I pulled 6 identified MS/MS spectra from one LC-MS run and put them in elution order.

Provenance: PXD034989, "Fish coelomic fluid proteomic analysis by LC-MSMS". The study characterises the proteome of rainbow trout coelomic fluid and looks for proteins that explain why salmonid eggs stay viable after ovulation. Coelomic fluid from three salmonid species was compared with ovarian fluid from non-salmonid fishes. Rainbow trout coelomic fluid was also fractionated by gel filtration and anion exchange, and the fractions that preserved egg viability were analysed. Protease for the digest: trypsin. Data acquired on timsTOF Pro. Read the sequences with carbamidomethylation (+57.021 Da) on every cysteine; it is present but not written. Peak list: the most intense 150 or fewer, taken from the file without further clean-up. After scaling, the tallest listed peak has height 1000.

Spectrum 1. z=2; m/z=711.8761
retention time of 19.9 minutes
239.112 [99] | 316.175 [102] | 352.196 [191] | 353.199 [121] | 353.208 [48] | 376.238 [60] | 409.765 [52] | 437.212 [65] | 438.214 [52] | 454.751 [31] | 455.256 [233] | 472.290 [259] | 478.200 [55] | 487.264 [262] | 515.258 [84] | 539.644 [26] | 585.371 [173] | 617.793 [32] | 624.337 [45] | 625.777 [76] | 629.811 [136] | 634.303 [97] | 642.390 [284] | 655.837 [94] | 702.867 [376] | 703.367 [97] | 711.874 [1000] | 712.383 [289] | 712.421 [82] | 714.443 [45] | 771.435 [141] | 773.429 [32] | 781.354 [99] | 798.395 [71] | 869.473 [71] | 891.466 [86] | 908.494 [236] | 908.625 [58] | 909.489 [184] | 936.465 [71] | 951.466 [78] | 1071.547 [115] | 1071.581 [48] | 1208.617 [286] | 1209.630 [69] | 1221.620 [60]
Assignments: 472.290 -> y4; 585.371 -> y5 +L; 642.390 -> y6 +G; 771.435 -> y7 +E; 908.494 -> y8 +H; 454.751 -> y8 2+; 1071.547 -> y9 +Y; 1208.617 -> y10 +H; 352.196 -> b3 +LTH; 515.258 -> b4 +Y; 781.354 -> b6 +HE; 951.466 -> b8 +GL; 455.256 -> y4-NH3; 891.466 -> y8-NH3; 634.303 -> b5-H2O; 487.264 -> a4; 702.867 -> p-H2O 2+; 711.874 -> p 2+; 239.112 -> internal TH; 437.212 -> internal HEGL; 703.367 -> p-H2O 2+ isotope; 1209.630 -> y10 isotope
Possible peptides:
  LTHYHEGLPVTR (confidence 99%)
Backbone bonds with an ion: 7 of 11; Observed mass: 1421.738 Da

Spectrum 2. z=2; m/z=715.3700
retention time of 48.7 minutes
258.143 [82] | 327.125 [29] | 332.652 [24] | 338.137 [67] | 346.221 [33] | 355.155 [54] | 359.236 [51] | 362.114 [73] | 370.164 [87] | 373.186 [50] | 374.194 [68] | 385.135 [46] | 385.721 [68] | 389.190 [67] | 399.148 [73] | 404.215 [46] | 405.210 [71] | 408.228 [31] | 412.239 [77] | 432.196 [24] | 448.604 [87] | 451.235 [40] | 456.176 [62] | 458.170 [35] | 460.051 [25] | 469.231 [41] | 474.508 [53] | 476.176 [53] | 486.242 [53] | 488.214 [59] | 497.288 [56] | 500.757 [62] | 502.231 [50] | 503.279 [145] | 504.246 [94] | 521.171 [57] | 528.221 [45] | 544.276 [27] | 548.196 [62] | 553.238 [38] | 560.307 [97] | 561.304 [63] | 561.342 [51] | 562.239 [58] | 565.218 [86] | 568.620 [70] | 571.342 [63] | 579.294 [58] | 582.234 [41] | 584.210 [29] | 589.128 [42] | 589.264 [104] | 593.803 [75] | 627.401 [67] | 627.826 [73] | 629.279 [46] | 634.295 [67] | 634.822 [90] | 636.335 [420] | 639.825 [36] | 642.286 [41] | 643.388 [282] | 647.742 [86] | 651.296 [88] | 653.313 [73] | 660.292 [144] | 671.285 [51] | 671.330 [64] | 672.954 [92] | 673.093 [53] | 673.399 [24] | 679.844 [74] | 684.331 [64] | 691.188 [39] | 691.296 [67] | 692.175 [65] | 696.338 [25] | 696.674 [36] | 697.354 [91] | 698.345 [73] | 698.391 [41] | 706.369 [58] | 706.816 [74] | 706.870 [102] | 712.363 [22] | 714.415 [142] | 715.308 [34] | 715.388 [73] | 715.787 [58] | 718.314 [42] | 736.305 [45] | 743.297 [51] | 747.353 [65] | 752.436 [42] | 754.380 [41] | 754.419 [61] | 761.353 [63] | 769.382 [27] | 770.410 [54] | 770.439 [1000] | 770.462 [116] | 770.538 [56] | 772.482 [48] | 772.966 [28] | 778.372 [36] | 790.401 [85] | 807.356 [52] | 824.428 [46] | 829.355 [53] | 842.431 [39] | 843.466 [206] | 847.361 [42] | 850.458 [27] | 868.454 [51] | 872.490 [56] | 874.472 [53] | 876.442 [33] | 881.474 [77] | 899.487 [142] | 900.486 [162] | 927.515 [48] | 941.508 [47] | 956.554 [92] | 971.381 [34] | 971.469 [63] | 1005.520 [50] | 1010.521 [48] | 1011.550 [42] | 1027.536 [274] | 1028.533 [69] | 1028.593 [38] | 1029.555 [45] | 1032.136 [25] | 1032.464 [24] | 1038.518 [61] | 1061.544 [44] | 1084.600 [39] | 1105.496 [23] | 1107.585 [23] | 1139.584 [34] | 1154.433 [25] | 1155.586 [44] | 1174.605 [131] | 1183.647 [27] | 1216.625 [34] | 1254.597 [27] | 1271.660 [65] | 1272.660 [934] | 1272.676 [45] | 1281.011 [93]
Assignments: 404.215 -> y3 +QEK; 503.279 -> y4 +V; 560.307 -> y5 +G; 673.399 -> y6 +L; 770.439 -> y7 +P; 385.721 -> y7 2+; 899.487 -> y8 +E; 1027.536 -> y9 +Q; 1174.605 -> y10 +F; 1271.660 -> y11 +P; 636.335 -> y11 2+; 679.844 -> y12 2+ +S; 660.292 -> b6; 258.143 -> y2-H2O; 752.436 -> y7-H2O; 881.474 -> y8-H2O; 1010.521 -> y9-NH3; 579.294 -> y10-NH3 2+; 627.826 -> y11-NH3 2+; 671.330 -> y12-NH3 2+; 642.286 -> b6-H2O; 706.369 -> p-H2O 2+; 706.870 -> p-NH3 2+; 373.186 -> internal PFQ; 502.231 -> internal PFQE; 712.363 -> internal PFQEPL; 900.486 -> y8 isotope; 1028.533 -> y9 isotope
Possible peptides:
  ASPFQEPLGVQEK (confidence 99%)
Backbone bonds with an ion: 10 of 12; Observed mass: 1428.725 Da
Probably co-isolated: EAM(ox)QLEAGAGVAIR (2+, m/z 716.37): 359.236 -> y3; 476.176 -> b4; 589.264 -> b5; 643.388 -> y7; 843.466 -> y9; 956.554 -> y10; 1084.600 -> y11

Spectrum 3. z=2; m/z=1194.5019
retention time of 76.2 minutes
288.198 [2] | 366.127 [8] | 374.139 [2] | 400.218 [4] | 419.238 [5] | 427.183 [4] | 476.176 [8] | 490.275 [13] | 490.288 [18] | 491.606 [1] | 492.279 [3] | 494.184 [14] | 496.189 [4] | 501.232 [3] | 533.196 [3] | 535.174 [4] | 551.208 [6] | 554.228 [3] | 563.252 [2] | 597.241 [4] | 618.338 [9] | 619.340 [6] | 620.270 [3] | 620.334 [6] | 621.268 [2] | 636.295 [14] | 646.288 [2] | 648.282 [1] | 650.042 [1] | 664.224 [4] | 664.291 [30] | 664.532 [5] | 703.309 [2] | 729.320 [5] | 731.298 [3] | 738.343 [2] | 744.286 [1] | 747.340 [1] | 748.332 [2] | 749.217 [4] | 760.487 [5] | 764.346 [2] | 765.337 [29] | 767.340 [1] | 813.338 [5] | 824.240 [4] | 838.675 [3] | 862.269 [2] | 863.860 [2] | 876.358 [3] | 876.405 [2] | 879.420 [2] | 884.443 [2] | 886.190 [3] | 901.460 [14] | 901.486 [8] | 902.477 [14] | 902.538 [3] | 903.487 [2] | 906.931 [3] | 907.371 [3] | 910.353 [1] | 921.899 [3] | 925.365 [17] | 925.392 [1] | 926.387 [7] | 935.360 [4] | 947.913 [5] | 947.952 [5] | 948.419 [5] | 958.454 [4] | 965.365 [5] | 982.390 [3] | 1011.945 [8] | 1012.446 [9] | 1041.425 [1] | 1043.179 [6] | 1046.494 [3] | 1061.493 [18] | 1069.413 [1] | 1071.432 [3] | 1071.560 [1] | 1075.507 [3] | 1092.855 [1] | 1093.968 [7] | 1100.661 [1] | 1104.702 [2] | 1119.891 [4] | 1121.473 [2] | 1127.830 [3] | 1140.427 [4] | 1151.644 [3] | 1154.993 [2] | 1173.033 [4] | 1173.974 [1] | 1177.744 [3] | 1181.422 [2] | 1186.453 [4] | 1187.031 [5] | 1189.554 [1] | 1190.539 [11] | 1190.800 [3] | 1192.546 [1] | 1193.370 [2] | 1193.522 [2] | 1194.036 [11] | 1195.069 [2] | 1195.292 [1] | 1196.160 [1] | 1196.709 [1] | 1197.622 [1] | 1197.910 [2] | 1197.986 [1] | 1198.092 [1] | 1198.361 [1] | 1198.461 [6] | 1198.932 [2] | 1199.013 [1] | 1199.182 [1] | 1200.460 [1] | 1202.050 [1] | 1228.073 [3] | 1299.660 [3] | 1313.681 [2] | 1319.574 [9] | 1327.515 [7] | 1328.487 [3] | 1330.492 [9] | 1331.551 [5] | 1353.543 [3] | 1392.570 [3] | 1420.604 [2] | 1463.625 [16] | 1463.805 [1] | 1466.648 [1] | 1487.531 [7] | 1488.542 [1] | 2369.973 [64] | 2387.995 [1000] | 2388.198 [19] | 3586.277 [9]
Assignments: 288.198 -> y2 +LR; 419.238 -> y3 +M; 490.275 -> y4 +A; 618.338 -> y5 +Q; 901.460 -> y7 +PW; 1061.493 -> y8 +C; 1190.539 -> y9 +E; 1319.574 -> y10 +E; 1463.625 -> y12 +GS; 947.913 -> y16 2+; 1011.945 -> y17 2+ +Q; 366.127 -> b3 +SDY; 494.184 -> b4 +Q; 551.208 -> b5 +G; 664.291 -> b6 +L; 765.337 -> b7 +T; 925.365 -> b8 +C; 982.390 -> b9 +G; 1069.413 -> b10 +S; 1198.461 -> b11 +E; 1327.515 -> b12 +E; 1487.531 -> b13 +C; 884.443 -> y7-NH3; 476.176 -> b4-H2O; 533.196 -> b5-H2O; 965.365 -> b9-NH3; 1181.422 -> b11-NH3; 636.295 -> a6; 1041.425 -> a10; 2387.995 -> p; 619.340 -> y5 isotope; 948.419 -> y16 2+ isotope; 1012.446 -> y17 2+ isotope; 1488.542 -> b13 isotope
Possible peptides:
  SDYQGLTCGSEECPWQAMLR (confidence 90%)
Backbone bonds with an ion: 15 of 19; Observed mass: 2386.989 Da

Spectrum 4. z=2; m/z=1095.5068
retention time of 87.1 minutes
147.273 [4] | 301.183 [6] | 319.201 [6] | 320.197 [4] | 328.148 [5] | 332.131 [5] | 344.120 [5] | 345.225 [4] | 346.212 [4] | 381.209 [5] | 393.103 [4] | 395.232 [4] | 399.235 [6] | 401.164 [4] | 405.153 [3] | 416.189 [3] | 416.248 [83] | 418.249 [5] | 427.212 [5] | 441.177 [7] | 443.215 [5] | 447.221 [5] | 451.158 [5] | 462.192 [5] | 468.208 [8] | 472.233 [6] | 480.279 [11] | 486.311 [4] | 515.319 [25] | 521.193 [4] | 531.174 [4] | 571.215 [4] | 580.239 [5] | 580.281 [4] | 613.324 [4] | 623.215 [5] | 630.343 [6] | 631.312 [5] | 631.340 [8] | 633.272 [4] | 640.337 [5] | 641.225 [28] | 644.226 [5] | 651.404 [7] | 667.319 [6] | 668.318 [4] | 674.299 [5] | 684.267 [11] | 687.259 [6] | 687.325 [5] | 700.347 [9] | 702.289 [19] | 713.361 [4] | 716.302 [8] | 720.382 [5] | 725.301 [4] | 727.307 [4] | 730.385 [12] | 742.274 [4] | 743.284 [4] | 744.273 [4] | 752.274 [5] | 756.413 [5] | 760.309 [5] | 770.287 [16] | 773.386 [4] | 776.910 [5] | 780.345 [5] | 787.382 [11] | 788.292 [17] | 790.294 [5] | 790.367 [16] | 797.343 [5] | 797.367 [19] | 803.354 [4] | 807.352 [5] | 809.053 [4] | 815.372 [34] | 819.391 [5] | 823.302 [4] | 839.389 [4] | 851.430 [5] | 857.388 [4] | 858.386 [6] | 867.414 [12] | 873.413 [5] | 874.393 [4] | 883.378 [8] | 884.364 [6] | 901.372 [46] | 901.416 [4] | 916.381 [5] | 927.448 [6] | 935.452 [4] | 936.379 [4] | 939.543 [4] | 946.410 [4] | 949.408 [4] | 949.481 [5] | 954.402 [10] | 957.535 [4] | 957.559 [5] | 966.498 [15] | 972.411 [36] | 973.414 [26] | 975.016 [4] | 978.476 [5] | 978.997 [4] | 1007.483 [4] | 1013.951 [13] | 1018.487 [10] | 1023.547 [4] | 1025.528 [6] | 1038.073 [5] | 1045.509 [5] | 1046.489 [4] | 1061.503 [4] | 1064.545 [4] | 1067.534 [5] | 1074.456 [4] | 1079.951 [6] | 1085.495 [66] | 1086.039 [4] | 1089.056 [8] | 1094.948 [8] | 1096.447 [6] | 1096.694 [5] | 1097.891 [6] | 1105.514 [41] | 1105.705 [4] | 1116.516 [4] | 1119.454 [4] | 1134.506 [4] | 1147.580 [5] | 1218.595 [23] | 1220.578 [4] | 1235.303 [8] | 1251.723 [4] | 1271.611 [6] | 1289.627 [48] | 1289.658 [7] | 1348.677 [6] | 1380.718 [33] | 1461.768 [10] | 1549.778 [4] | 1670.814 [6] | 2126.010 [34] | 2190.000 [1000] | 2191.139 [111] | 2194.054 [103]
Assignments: 319.201 -> y3 +TAK; 416.248 -> y4 +P; 515.319 -> y5 +V; 630.343 -> y6 +D; 790.367 -> y7 +C; 1018.487 -> y9 +DI; 1105.514 -> y10 +S; 1218.595 -> y11 +L; 1289.627 -> y12 +A; 1549.778 -> y14 +FI; 978.476 -> y18 2+; 641.225 -> b6; 788.292 -> b7 +F; 901.372 -> b8 +I; 972.411 -> b9 +A; 1085.495 -> b10 +L; 301.183 -> y3-H2O; 613.324 -> y6-NH3; 1271.611 -> y12-H2O; 451.158 -> b4-H2O; 623.215 -> b6-H2O; 770.287 -> b7-H2O; 883.378 -> b8-H2O; 954.402 -> b9-H2O; 2190.000 -> p; 447.221 -> internal DFIA; 973.414 -> b9 isotope
Possible peptides:
  M(ox)SSFGDFIALSDICDVPTAK (confidence 90%)
Backbone bonds with an ion: 12 of 19; Observed mass: 2188.999 Da

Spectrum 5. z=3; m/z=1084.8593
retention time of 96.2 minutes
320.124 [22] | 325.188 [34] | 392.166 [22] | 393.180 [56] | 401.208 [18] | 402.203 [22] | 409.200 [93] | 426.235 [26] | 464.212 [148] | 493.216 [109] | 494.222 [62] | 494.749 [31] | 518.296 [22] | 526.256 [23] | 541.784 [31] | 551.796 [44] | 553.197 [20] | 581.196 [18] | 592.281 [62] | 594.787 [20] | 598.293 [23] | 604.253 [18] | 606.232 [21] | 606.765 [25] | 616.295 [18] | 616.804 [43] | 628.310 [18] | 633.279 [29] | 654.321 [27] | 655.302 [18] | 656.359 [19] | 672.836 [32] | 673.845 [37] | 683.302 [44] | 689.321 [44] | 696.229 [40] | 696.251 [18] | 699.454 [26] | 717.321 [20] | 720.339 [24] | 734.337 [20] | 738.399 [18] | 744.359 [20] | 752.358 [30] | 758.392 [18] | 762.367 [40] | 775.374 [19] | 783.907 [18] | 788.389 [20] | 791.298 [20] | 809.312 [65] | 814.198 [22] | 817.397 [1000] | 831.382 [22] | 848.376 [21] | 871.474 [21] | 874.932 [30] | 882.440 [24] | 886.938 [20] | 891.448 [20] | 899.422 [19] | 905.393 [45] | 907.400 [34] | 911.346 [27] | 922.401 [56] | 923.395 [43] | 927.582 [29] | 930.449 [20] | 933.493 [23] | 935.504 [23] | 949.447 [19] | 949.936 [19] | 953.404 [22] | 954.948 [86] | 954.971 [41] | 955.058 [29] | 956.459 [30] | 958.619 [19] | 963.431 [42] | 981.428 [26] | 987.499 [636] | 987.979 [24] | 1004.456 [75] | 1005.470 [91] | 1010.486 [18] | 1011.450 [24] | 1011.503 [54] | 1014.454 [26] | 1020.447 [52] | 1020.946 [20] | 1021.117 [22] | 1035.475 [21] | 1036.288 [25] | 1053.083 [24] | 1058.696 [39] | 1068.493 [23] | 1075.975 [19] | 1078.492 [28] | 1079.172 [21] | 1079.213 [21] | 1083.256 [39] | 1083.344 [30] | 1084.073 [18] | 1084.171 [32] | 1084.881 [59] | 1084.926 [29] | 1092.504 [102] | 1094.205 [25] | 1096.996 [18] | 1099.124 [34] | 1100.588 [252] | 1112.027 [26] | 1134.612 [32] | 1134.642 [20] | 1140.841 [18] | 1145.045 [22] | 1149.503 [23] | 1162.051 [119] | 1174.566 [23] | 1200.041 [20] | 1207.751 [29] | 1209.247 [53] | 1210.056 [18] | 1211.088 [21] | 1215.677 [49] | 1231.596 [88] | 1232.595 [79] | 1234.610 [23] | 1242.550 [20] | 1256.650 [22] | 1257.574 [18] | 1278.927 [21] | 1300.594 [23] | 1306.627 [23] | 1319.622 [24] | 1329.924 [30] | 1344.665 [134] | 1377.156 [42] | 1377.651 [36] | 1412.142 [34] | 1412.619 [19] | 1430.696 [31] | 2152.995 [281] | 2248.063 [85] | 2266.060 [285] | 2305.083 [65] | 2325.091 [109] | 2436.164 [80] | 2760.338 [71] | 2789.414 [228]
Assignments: 392.166 -> y3 +CGR; 493.216 -> y4 +T; 592.281 -> y5 +V; 720.339 -> y6 +Q; 817.397 -> y7 +P; 409.200 -> y7 2+; 987.499 -> y9 +GL; 1100.588 -> y10 +I; 738.399 -> y13 2+ +FDL; 874.932 -> y16 2+ +SEG; 954.948 -> y17 2+ +C; 1011.503 -> y18 2+ +I; 1174.566 -> y21 2+ +VNI; 1430.696 -> y26 2+; 393.180 -> b3 +TQY; 464.212 -> b4 +A; 689.321 -> b6 +PQ; 905.393 -> b8 +DT; 1004.456 -> b9 +V; 1231.596 -> b11 +NI; 1344.665 -> b12 +I; 2152.995 -> b19; 2266.060 -> b20 +I; 2436.164 -> b22 +GL; 2760.338 -> b25 +PQV; 541.784 -> y10-H2O 2+; 758.392 -> y14-NH3 2+; 2248.063 -> b20-H2O; 2305.083 -> b21-H2O; 1079.172 -> p-NH3 3+; 320.124 -> internal GFD; 325.188 -> internal PQV; 426.235 -> internal PQVT; 655.302 -> internal PQDTVN; 494.222 -> y4 isotope; 1232.595 -> b11 isotope
Possible peptides:
  TQYAPQDTVNIICSEGFDLIGLPQVTCGR (confidence 99%)
Backbone bonds with an ion: 16 of 28; Observed mass: 3251.556 Da

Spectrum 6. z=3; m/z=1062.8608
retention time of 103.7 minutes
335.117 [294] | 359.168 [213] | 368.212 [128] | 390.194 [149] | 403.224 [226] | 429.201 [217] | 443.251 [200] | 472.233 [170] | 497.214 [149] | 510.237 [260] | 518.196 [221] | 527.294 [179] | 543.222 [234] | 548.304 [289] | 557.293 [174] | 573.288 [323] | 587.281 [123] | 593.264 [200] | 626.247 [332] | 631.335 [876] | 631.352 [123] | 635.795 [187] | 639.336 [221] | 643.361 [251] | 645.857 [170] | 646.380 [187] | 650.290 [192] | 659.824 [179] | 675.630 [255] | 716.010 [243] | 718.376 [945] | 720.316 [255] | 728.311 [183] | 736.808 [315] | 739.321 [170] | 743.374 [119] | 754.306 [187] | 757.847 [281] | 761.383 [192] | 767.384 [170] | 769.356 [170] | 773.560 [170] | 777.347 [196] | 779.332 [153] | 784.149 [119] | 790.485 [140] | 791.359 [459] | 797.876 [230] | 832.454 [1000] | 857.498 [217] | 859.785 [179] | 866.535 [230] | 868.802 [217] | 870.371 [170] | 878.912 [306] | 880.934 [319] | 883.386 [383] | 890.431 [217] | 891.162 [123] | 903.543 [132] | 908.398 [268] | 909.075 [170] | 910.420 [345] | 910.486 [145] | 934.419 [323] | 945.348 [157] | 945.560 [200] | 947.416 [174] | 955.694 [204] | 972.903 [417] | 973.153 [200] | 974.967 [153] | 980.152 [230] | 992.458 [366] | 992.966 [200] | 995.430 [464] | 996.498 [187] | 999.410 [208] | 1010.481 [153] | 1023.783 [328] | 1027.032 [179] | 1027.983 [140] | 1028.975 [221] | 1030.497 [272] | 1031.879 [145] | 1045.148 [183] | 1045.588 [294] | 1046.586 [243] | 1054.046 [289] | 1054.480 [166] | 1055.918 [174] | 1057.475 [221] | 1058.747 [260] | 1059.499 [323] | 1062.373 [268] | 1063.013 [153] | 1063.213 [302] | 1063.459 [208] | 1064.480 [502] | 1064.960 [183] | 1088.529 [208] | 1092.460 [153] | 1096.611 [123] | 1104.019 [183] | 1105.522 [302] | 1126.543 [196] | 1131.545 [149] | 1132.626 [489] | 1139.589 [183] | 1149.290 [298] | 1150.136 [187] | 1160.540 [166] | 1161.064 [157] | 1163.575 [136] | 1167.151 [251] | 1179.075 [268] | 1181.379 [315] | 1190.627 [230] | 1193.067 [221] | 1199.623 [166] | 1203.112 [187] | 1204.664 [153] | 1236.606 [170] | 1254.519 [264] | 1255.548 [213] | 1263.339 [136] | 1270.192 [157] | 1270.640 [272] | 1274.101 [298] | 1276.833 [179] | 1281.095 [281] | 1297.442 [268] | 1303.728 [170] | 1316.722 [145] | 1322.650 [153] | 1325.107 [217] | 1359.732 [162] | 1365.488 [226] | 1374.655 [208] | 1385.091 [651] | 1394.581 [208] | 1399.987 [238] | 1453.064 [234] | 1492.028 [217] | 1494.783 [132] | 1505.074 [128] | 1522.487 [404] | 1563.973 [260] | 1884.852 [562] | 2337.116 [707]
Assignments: 403.224 -> y3 +DLR; 631.335 -> y5 +EV; 718.376 -> y6 +S; 1045.588 -> y9 +TLL; 1132.626 -> y10 +S; 720.316 -> b7; 791.359 -> b8 +A; 890.431 -> b9 +V; 1131.545 -> b11 +QL; 1884.852 -> b17; 643.361 -> y12-NH3 2+; 1046.586 -> y9 isotope
Possible peptides:
  IFEGSDAAVQLQGFYEEVASTLLSEVDLR (confidence 90%)
Backbone bonds with an ion: 10 of 28; Observed mass: 3185.561 Da